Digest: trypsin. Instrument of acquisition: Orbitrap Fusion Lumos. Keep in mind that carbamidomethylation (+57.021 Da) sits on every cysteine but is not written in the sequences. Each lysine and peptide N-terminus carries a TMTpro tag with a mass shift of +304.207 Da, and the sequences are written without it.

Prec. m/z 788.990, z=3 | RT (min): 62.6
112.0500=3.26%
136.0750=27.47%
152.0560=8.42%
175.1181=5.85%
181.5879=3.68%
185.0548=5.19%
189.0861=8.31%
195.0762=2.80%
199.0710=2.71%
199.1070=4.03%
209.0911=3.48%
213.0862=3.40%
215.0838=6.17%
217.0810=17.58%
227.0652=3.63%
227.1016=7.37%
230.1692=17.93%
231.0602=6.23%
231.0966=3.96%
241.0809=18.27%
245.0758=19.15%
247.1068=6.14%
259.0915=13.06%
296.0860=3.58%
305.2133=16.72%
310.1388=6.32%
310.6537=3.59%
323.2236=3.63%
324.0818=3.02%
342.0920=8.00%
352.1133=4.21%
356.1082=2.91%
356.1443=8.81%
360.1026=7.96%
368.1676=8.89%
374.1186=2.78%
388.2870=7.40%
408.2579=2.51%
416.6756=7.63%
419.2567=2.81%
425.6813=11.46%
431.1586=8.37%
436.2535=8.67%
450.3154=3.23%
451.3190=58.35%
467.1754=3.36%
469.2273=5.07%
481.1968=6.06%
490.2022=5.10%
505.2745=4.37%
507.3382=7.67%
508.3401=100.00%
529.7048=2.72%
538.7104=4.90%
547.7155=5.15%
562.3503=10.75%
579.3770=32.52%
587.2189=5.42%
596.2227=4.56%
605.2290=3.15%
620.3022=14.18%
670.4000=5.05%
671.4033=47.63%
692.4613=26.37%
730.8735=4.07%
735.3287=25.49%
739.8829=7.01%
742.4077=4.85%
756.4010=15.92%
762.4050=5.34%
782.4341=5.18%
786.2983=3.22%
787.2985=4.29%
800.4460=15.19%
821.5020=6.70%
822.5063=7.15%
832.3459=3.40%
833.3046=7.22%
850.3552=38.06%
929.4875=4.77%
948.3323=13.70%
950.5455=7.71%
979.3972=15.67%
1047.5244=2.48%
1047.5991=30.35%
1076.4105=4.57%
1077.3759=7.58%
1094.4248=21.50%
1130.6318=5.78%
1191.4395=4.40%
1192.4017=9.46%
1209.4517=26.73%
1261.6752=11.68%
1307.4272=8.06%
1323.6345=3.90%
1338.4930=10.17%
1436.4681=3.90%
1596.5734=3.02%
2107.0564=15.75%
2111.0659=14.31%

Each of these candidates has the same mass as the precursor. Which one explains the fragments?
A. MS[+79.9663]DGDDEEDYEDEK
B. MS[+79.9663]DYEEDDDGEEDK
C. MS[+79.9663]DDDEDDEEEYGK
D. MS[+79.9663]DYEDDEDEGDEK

Selected: C, MS[+79.9663]DDDEDDEEEYGK. How many b and y ions match? 2 for A, 2 for B, 12 for C and 2 for D.

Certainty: 99%
Ions assigned:
451.3190,y1+
508.3401,y2+
671.4033,y3+
800.4460,y4+
929.4875,y5+
436.2535,b1+
833.3046,b4+
948.3323,b5+
1077.3759,b6+
1192.4017,b7+
1307.4272,b8+
1436.4681,b9+
782.4341,y4-H2O+
505.2745,b2-H3PO4+
620.3022,b3-H3PO4+
735.3287,b4-H3PO4+
850.3552,b5-H3PO4+
979.3972,b6-H3PO4+
1094.4248,b7-H3PO4+
1209.4517,b8-H3PO4+
1338.4930,b9-H3PO4+
1596.5734,b11-H3PO4+
408.2579,a1+
217.0810,internal DE-CO
227.0652,internal DE-H2O
231.0602,internal DD
231.0966,internal EE-CO
241.0809,internal EE-H2O
245.0758,internal DE
259.0915,internal EE
342.0920,internal DDE-H2O
356.1082,internal DEE-H2O
360.1026,internal DDE
374.1186,internal DEE
136.0750,imm Y
305.2133,whole tag